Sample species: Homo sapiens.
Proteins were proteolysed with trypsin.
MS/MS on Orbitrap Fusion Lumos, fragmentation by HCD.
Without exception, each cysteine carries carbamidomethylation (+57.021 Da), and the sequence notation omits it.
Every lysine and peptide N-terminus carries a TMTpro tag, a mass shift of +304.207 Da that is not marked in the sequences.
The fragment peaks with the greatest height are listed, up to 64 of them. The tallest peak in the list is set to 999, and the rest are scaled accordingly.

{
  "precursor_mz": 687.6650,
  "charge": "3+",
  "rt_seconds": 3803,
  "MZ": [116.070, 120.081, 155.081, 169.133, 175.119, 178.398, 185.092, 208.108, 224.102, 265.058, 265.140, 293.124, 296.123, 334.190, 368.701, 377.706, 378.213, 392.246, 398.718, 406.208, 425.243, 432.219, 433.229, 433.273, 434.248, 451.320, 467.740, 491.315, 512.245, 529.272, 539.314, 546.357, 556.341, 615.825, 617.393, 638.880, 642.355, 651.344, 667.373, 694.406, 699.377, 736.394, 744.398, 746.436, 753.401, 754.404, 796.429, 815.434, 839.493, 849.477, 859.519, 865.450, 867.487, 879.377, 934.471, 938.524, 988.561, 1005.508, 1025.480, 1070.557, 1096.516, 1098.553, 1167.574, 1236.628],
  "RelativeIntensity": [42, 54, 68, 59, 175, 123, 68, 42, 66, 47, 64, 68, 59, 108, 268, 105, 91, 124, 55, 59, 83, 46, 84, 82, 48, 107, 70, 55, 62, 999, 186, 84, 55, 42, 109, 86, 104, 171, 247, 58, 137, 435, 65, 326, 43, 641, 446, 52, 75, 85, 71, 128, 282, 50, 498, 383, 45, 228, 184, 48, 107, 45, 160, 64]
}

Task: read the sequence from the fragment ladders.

Since the precursor at m/z 687.6650 has charge 3+, its neutral mass is 2059.973 Da.

The y ladder begins at 19.018 (water plus a proton) and is read from the C-terminus:
y1 175.119: +156.101 = R
y? 432.219: +257.100 = a gap that may be A + W, or C(+57.02) + P, or E + Q (this step gives no order)
y? 529.272: +97.053 = P
y? 642.355: +113.083 = L/I
y? 699.377: +57.022 = G
y? 796.429: +97.052 = P
MH+ exceeds the last y ion by 1264.55, corresponding to a stretch of undetermined residues

With a proton (1.007) as the starting point, the b ladder from the N-terminus reads:
b1 392.246: +391.239 = S with the terminal +304.21
b2 539.314: +147.068 = F
b3 667.373: +128.059 = Q
b4 754.404: +87.031 = S
b5 867.487: +113.083 = L/I
b6 938.524: +71.037 = A
b7 1098.553: +160.029 = C(+57.02)

From b 1098.553, y 796.429 and the neutral mass: 167.01 = S(+79.97)

Together the steps give SFQSLACS[+79.9663]PGLP[gap 257.100]R, with each open stretch written as its mass. L is written for L/I.

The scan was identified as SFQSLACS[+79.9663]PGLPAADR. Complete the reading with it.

AAD accounts for the 257.100 gap (calc. 257.101).
Total: 2059.972 Da calculated, 2059.973 Da from the precursor.

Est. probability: 99%
Interpreted peaks:
Imm-F 120.081
PG internal 155.081
y1 175.119
S[+79.9663]P internal 265.058
y5++ 265.140
b1 392.246
y8++ 398.718
y4 432.219
y9-H3PO4++ 433.229
y5-NH3 512.245
y5 529.272
b2 539.314
y6 642.355
b3 667.373
y7 699.377
b4-H2O 736.394
b4 754.404
y8 796.429
a5 839.493
b5-H2O 849.477
y9-H3PO4 865.450
b5 867.487
b6 938.524
y10-H3PO4 1025.480
a7 1070.557
y11-H3PO4 1096.516
b7 1098.553
b8-H3PO4 1167.574